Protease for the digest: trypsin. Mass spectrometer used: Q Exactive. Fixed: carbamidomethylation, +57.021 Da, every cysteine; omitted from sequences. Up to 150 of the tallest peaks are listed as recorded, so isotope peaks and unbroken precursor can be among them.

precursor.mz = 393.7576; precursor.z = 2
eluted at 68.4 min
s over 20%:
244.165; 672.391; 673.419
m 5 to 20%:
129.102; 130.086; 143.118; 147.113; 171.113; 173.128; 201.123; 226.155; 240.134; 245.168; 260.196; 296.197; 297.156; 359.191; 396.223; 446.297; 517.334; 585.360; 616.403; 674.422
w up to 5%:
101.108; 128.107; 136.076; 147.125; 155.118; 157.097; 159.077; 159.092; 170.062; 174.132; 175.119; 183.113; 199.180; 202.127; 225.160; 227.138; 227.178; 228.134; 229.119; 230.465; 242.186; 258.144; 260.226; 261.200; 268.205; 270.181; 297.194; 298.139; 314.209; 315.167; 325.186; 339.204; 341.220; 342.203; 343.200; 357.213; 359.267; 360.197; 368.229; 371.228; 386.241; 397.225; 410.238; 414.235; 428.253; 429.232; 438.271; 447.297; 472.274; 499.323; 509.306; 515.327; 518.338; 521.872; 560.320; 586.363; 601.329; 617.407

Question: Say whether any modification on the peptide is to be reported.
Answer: No reportable modification.

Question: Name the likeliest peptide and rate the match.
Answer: IGVASVIK (prob. 99%)

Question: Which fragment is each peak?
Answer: 101.11 (Imm-K), 129.10 (y1-H2O), 130.09 (y1-NH3), 143.12 (a2), 147.11 (y1), 171.11 (b2), 228.13 (int. GVA), 240.13 (int. VAS-H2O), 242.19 (a3), 258.14 (int. VAS), 260.20 (y2), 261.20 (y2 iso1), 270.18 (b3), 315.17 (int. GVAS), 341.22 (b4), 357.21 (int. VASV), 359.27 (y3), 371.23 (int. ASVI), 410.24 (b5-H2O), 428.25 (b5), 446.30 (y4), 447.30 (y4 iso1), 499.32 (y5-H2O), 509.31 (b6-H2O), 517.33 (y5), 518.34 (y5 iso1), 616.40 (y6), 617.41 (y6 iso1), 673.42 (y7), 674.42 (y7 iso1)